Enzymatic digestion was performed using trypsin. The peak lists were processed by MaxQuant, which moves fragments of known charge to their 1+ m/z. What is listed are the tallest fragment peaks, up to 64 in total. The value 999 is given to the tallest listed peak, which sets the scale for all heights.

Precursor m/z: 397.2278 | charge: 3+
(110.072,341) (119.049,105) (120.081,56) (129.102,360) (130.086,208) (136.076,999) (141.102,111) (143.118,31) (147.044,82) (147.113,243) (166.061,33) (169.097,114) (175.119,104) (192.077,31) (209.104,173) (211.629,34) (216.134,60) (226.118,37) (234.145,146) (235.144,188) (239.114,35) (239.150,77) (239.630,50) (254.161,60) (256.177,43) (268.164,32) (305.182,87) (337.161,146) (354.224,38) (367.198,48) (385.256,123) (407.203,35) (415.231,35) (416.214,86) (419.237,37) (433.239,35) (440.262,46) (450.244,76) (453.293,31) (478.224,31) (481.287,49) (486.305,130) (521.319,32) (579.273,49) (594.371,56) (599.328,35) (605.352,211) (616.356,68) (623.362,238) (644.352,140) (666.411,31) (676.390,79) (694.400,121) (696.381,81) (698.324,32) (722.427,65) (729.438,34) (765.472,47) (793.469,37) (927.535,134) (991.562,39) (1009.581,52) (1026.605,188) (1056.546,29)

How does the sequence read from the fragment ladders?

Precursor at m/z 397.2278 and 3+, hence neutral mass 1188.662 Da.

y ions: C-terminus first, starting mass water plus a proton (19.018):
y1 147.113: +128.095 = K
y2 234.145: +87.032 = S
y3 305.182: +71.037 = A
y4 433.239: +128.057 = Q
y ion 927.535: +494.296 = a gap that this step does not resolve
y ion 1026.605: +99.070 = V
From the end of the y ladder to the whole peptide (MH+): 163.06 = Y

b ions read from the N-terminal end; the starting point is a proton (1.007):
b ion 419.237: +418.230 = a gap that this step does not resolve
b ion 644.352: +225.115 = a gap consistent with P + Q

The complement of y 927.535 lies 156.10 from b 419.237: R
The complement of y 433.239 lies 113.09 from b 644.352: L/I

Together the steps give YVR<225.115>LQASK, with each open stretch written as its mass. L = Leu or Ile.

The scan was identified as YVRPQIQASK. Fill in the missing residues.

225.115 = PQ (calculated 225.111)
The peptide's calculated mass is 1188.662 Da.

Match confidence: very high
Labelled peaks: imm Y (136.076), y1-H2O+ (129.102), y1+ (147.113), y1-NH3+ (130.086), a2+ (235.144), y9+ (1026.605), y2+ (234.145), b5+ (644.352), y8+ (927.535), y3+ (305.182), y4-NH3+ (416.214), a5+ (616.356), internal-RP (254.161), y2-H2O+ (216.134), y9-NH3+ (1009.581), internal-VRPQ (481.287), internal-VR (256.177), b3+ (419.237), internal-PQ (226.118), y4+ (433.239), y4-H2O+ (415.231)